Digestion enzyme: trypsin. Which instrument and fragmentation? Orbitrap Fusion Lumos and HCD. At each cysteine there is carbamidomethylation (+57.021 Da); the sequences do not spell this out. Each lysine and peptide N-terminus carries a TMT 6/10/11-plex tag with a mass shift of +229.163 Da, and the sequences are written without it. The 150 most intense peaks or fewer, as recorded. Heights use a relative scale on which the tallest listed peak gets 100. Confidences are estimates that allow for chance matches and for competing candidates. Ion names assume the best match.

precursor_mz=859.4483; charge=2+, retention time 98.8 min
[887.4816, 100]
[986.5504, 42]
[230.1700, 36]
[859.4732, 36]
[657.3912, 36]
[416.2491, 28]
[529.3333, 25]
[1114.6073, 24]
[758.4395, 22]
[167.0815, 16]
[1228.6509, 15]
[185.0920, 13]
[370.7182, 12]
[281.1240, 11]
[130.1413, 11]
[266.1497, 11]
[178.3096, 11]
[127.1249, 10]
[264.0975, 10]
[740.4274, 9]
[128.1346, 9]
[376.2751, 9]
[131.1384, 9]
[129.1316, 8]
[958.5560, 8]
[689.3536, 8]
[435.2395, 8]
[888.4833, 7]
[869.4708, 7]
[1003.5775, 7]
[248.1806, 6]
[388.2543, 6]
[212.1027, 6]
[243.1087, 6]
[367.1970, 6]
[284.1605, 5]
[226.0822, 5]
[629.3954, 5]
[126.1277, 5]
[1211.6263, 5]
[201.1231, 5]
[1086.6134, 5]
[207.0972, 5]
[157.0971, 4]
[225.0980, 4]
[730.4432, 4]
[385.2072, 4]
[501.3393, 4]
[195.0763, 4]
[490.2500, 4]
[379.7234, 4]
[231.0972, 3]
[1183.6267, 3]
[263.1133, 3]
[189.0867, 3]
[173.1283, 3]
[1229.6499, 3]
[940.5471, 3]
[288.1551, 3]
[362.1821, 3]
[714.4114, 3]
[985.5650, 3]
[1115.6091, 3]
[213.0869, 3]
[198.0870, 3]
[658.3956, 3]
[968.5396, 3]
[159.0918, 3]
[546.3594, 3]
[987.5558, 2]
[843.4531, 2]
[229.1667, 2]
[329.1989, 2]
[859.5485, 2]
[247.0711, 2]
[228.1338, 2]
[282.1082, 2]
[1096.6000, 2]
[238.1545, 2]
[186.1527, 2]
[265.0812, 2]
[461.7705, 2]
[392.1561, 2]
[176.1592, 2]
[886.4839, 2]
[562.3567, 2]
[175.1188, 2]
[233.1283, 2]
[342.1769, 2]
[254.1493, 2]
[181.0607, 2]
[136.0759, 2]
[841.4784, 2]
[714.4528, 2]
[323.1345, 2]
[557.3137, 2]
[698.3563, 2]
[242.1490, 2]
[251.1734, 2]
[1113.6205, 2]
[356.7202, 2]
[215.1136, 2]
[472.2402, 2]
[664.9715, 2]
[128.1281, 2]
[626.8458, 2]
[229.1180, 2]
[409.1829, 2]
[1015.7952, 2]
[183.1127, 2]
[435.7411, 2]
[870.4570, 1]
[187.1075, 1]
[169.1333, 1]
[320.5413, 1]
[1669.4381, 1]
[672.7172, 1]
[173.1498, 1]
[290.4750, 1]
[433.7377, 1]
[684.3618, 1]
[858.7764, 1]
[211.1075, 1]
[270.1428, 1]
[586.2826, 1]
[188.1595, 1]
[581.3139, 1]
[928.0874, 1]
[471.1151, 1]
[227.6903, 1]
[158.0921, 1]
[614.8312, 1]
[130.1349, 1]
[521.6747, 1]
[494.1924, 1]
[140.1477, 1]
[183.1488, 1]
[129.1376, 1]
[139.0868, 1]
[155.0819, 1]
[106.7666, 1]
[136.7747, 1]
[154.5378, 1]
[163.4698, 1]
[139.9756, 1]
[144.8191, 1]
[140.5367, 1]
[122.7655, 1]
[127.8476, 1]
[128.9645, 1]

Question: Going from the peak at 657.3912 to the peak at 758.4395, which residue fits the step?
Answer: A gap of 101.0483 fits threonine (T), residue mass 101.0477.

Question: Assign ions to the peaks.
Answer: y2 207.0972; y5 490.2500; b1 416.2491; b2 529.3333; b3 657.3912; b4 758.4395; b5 887.4816; b6 986.5504; b7 1114.6073; b8 1228.6509; y2-18 189.0867; y3-18 288.1551; y5-18 472.2402; y6-18 586.2826; b4-18 740.4274; b5-18 869.4708; b5-17 870.4570; b6-18 968.5396; b7-18 1096.6000; b8-17 1211.6263; a1 388.2543; a2 501.3393; a3 629.3954; a4 730.4432; a6 958.5560; a7 1086.6134; int(PS-28) 157.0971; int(PS-18) 167.0815; int(VT-28) 173.1283; int(VT-18) 183.1127; int(PS) 185.0920; int(SV) 187.1075; int(VT) 201.1231; int(EV-18) 211.1075; int(NP) 212.1027; int(TE-18) 213.0869; int(QN-28) 215.1136; int(VQ) 228.1338; int(EV) 229.1180; int(TE) 231.0972; int(LQ) 242.1490; int(QN) 243.1087; int(PSV-18) 266.1497; int(PSV) 284.1605; int(VQN) 342.1769; int(PSVT) 385.2072; Imm-W 159.0918; intact tag 230.1700; reporter ion 126.1277; reporter ion 127.1249; reporter ion 128.1281; reporter ion 128.1346; reporter ion 129.1316; reporter ion 129.1376; reporter ion 130.1349; reporter ion 130.1413; reporter ion 131.1384; b3 M+1 658.3956; b5 M+1 888.4833; b6 M+1 987.5558; b7 M+1 1115.6091; b8 M+1 1229.6499

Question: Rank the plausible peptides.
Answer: WLQTEVQNPSVTS (confidence 0.99)

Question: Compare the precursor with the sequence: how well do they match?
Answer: Theory gives m/z 859.4516; the error is then -3.8 ppm.

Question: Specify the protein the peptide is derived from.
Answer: Bifunctional epoxide hydrolase 2 (Ephx2, P34914), residues 540 to 552.

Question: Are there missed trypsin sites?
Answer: It has none.